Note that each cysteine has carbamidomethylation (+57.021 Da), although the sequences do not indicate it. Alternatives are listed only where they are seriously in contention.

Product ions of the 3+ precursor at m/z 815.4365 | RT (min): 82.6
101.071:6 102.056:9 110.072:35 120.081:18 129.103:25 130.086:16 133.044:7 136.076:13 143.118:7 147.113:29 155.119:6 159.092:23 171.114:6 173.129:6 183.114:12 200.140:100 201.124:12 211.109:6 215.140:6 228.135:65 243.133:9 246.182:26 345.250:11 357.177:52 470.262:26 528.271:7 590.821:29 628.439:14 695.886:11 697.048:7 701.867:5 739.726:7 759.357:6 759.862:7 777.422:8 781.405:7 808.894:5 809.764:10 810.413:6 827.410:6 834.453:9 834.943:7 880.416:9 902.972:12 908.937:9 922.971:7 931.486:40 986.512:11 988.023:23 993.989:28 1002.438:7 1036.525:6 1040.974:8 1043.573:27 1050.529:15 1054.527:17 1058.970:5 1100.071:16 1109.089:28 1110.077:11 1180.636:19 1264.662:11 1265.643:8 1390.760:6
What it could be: {"NIELLGHYNPLHGENDLGIVVK": "99%"}
PTMs: none
Chemical formula: C110H174N30O33
Bond coverage: 14 of 21
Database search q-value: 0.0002
Protein: 30S ribosomal protein S16, chloroplastic (AXG93_1175s1120, A0A176VP72)
Protein positions: 121-142
Fragment annotation: imm. E 102.056, imm. H 110.072, y1-H2O 129.103, y1-NH3 130.086, imm. Y 136.076, int. LG-CO 143.118, y1 147.113, int. LG 171.114, y3++ 173.129, a2 200.140, b2-NH3 211.109, int. IE-CO 215.140, b2 228.135, int. IE 243.133, y2 246.182, y3 345.250, b3 357.177, b4 470.262, y11++ 590.821, y6 628.439, y13++ 695.886, y20+++ 739.726, b7 777.422, p-NH3+++ 809.764, y16++ 902.972, b16++ 908.937, y17-NH3++ 922.971, y17++ 931.486, y18++ 988.023, b18++ 993.989, b9-H2O 1036.525, y10 1043.573, b19++ 1050.529, b9 1054.527, b20++ 1100.071, y20++ 1109.089, y11 1180.636, b11 1264.662, y13 1390.760

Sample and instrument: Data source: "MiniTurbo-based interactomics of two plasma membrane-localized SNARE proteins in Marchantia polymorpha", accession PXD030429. Sample origin: Marchantia polymorpha. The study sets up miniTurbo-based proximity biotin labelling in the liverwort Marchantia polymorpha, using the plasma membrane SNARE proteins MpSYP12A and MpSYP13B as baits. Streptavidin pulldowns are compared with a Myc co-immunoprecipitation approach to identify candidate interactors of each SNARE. Proteolysis was carried out with trypsin. Data were collected with HCD fragmentation on Q Exactive.